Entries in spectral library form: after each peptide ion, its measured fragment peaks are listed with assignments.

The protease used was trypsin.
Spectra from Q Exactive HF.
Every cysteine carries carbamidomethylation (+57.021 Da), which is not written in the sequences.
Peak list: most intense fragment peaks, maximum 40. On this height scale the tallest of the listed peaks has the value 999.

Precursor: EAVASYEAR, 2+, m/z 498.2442
Masse 70.066 Int. 125
Masse 72.081 Int. 999 <immonium V>
Masse 74.061 Int. 87
Masse 84.045 Int. 126 <immonium E-H2O>
Masse 84.081 Int. 403
Masse 86.097 Int. 772
Masse 87.056 Int. 75
Masse 101.071 Int. 148
Masse 102.055 Int. 145 <a1>
Masse 110.072 Int. 307
Masse 120.081 Int. 177
Masse 129.102 Int. 483
Masse 130.086 Int. 100
Masse 131.118 Int. 98
Masse 136.076 Int. 554 <immonium Y>
Masse 143.118 Int. 79
Masse 147.113 Int. 230
Masse 171.149 Int. 160
Masse 173.129 Int. 167
Masse 175.119 Int. 149 <y1>
Masse 183.113 Int. 44
Masse 185.164 Int. 69
Masse 187.144 Int. 46
Masse 201.087 Int. 142 <b2>
Masse 201.123 Int. 172
Masse 207.113 Int. 88
Masse 219.148 Int. 78
Masse 223.154 Int. 79
Masse 246.155 Int. 125 <y2>
Masse 247.106 Int. 91
Masse 249.160 Int. 173
Masse 282.145 Int. 77 <b3-H2O>
Masse 288.202 Int. 82
Masse 384.753 Int. 202
Masse 488.740 Int. 73
Masse 538.260 Int. 45 <y4>
Masse 625.292 Int. 182 <y5>
Masse 696.330 Int. 236 <y6>
Masse 703.365 Int. 67
Masse 719.316 Int. 187
Est. probability: 99%

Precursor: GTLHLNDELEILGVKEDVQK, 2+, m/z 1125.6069
Masse 178.053 Int. 328
Masse 210.025 Int. 492
Masse 211.404 Int. 392
Masse 258.144 Int. 184 <y2-NH3>
Masse 275.172 Int. 175 <y2>
Masse 374.240 Int. 181 <y3>
Masse 381.224 Int. 525 <a4>
Masse 409.219 Int. 999 <b4>
Masse 489.266 Int. 374 <y4>
Masse 494.305 Int. 423 <a5>
Masse 522.302 Int. 997 <b5>
Masse 523.299 Int. 145
Masse 600.292 Int. 154 <y5-H2O>
Masse 618.303 Int. 187 <y5>
Masse 746.403 Int. 845 <y6>
Masse 751.373 Int. 525 <b7>
Masse 880.416 Int. 346 <b8>
Masse 902.489 Int. 677 <y8>
Masse 931.458 Int. 328
Masse 990.016 Int. 175 <y17(2+)>
Masse 990.521 Int. 400 <y17(2+)+i>
Masse 993.485 Int. 358 <b9>
Masse 1015.574 Int. 561 <y9>
Masse 1108.554 Int. 354
Masse 1117.086 Int. 517 <precursor-NH3(2+)>
Masse 1117.573 Int. 509
Masse 1122.541 Int. 758 <b10>
Masse 1128.634 Int. 171
Masse 1235.623 Int. 629 <b11>
Masse 1257.689 Int. 164 <y11>
Masse 1348.686 Int. 453 <b12>
Masse 1349.722 Int. 269
Masse 1370.766 Int. 192 <y12>
Masse 1405.730 Int. 150 <b13>
Masse 1504.781 Int. 303 <b14>
Masse 1505.799 Int. 319
Masse 1614.858 Int. 169 <y14>
Masse 1728.877 Int. 714 <y15>
Masse 1729.909 Int. 666
Masse 1841.982 Int. 310 <y16>
Est. probability: 99%

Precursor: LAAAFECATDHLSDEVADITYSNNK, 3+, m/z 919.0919
Masse 200.139 Int. 321
Masse 211.143 Int. 244
Masse 214.117 Int. 155 <int. AAA>
Masse 239.113 Int. 397
Masse 256.166 Int. 999 <b3>
Masse 261.156 Int. 320 <y2>
Masse 277.117 Int. 137 <int. FE>
Masse 327.201 Int. 282 <b4>
Masse 375.197 Int. 356 <y3>
Masse 456.226 Int. 138
Masse 462.230 Int. 784 <y4>
Masse 477.236 Int. 141
Masse 625.292 Int. 593 <y5>
Masse 630.293 Int. 158
Masse 709.308 Int. 142 <y6-NH3>
Masse 726.338 Int. 863 <y6>
Masse 789.927 Int. 295
Masse 805.354 Int. 151
Masse 839.413 Int. 429 <y7>
Masse 840.400 Int. 154
Masse 905.435 Int. 141
Masse 909.461 Int. 291
Masse 912.747 Int. 345
Masse 913.425 Int. 157 <precursor-NH3(3+)>
Masse 934.439 Int. 161
Masse 954.448 Int. 492 <y8>
Masse 1025.491 Int. 839 <y9>
Masse 1026.463 Int. 159
Masse 1039.416 Int. 306
Masse 1040.406 Int. 142
Masse 1110.438 Int. 271
Masse 1141.479 Int. 323 <y20(2+)>
Masse 1181.499 Int. 336
Masse 1215.017 Int. 335 <y21(2+)>
Masse 1250.544 Int. 348 <y22(2+)>
Masse 1282.528 Int. 443
Masse 1286.059 Int. 359 <y23(2+)>
Masse 1368.610 Int. 146 <y12>
Masse 1395.611 Int. 399
Masse 1455.636 Int. 304 <y13>
Est. probability: 99%

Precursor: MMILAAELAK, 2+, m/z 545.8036
Masse 84.081 Int. 135 <immonium K-NH3>
Masse 86.097 Int. 999 <immonium L/I>
Masse 104.053 Int. 583 <immonium M>
Masse 110.072 Int. 91
Masse 113.071 Int. 501
Masse 120.081 Int. 952
Masse 129.102 Int. 199 <y1-H2O>
Masse 130.086 Int. 95 <y1-NH3>
Masse 136.076 Int. 123
Masse 142.068 Int. 152
Masse 147.113 Int. 240 <y1>
Masse 161.074 Int. 245
Masse 187.090 Int. 753
Masse 189.069 Int. 86
Masse 190.071 Int. 121
Masse 199.180 Int. 137 <int. IL-CO>
Masse 217.137 Int. 149
Masse 218.150 Int. 146 <y2>
Masse 227.175 Int. 92 <int. IL>
Masse 235.092 Int. 839 <a2>
Masse 263.088 Int. 727 <b2>
Masse 264.142 Int. 104
Masse 272.124 Int. 129 <int. AAE>
Masse 286.140 Int. 82
Masse 310.176 Int. 93
Masse 314.171 Int. 109 <int. AEL>
Masse 317.218 Int. 128
Masse 331.233 Int. 171 <y3>
Masse 376.172 Int. 140 <b3>
Masse 385.207 Int. 231 <int. LAAE>
Masse 424.218 Int. 96
Masse 460.275 Int. 84 <y4>
Masse 498.291 Int. 152
Masse 531.312 Int. 149 <y5>
Masse 555.258 Int. 144
Masse 602.350 Int. 415 <y6>
Masse 668.335 Int. 80
Masse 715.434 Int. 428 <y7>
Masse 755.372 Int. 171
Masse 828.517 Int. 369 <y8>
Est. probability: 99%

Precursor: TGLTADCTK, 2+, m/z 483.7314
Masse 70.066 Int. 141
Masse 72.081 Int. 112
Masse 74.061 Int. 253 <a1>
Masse 84.045 Int. 79
Masse 84.081 Int. 186 <immonium K-NH3>
Masse 86.097 Int. 999 <immonium L/I>
Masse 101.071 Int. 64
Masse 102.055 Int. 36
Masse 110.072 Int. 156
Masse 120.081 Int. 37
Masse 129.102 Int. 232 <y1-H2O>
Masse 130.086 Int. 86 <y1-NH3>
Masse 131.082 Int. 90 <a2>
Masse 133.043 Int. 58 <immonium C(cam)>
Masse 136.076 Int. 189
Masse 143.118 Int. 68
Masse 147.113 Int. 175 <y1>
Masse 159.077 Int. 227 <b2>
Masse 160.043 Int. 30
Masse 173.093 Int. 31 <int. TA>
Masse 175.119 Int. 127
Masse 189.087 Int. 54
Masse 193.098 Int. 34
Masse 211.744 Int. 58
Masse 215.139 Int. 70 <int. LT>
Masse 217.082 Int. 60
Masse 248.161 Int. 68 <y2>
Masse 249.098 Int. 68
Masse 267.109 Int. 66
Masse 272.160 Int. 37 <b3>
Masse 293.021 Int. 34
Masse 395.692 Int. 30 <y7-H2O(2+)>
Masse 408.190 Int. 118 <y3>
Masse 474.740 Int. 109
Masse 523.216 Int. 85 <y4>
Masse 594.252 Int. 216 <y5>
Masse 695.302 Int. 319 <y6>
Masse 699.424 Int. 35
Masse 808.387 Int. 36 <y7>
Masse 865.411 Int. 34 <y8>
Est. probability: 99%